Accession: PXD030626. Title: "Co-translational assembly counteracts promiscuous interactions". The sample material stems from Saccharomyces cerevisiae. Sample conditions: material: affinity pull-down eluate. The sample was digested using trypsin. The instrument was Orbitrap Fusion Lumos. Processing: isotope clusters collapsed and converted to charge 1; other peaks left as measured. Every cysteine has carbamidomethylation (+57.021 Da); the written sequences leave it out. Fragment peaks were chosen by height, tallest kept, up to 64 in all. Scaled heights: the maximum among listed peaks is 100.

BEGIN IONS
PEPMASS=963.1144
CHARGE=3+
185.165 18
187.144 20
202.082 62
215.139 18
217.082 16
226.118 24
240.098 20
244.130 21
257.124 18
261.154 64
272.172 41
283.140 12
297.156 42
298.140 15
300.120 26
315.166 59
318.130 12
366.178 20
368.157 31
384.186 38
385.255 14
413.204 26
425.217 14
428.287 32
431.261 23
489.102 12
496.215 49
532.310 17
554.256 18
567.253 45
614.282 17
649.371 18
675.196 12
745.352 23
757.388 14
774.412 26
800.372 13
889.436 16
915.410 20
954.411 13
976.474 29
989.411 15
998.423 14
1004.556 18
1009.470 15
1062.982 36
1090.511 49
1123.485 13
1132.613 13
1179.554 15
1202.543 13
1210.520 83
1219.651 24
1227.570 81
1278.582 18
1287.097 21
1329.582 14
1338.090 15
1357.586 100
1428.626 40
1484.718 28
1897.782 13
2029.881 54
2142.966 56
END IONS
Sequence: NSLSETLLNSNDDGSIHNSDQNTGLNK
Est. probability: 0.99
Mods: none | Elemental formula: C115H187N37O50 | Mass error: -0.5 ppm | Intensity explained: 50% | Bonds covered: 14 of 26 | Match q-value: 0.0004 | Protein: U1 small nuclear ribonucleoprotein component SNU71 (SNU71, P53207) | Residues: 51-77 | Organism: Saccharomyces cerevisiae | Order taken from the database: N1-S2, S4-L7, N9-D12, G14-I16, Q21-N22, G24-L25, N26-K27
Identified fragments:
ion	m/z
y(2)	261.154
y(4)	431.261
y(5)	532.310
y(7)	774.412
y(8)	889.436
y(9)	976.474
y(10)	1090.511
y(11)	1227.570
y(11)++	614.282
y(14)	1484.718
y(15)++	800.372
y(19)	2029.881
y(20)	2142.966
y(24)++	1287.097
b(2)	202.082
b(3)	315.166
y(2)-NH3	244.130
y(7)-NH3	757.388
y(20)-H2O++	1062.982
y(24)-NH3++	1278.582
b(3)-H2O	297.156
b(3)-NH3	298.140
b(4)-H2O	384.186
int. TL-CO	187.144
int. TL	215.139
int. SE	217.082
int. SET-H2O	300.120
int. SET	318.130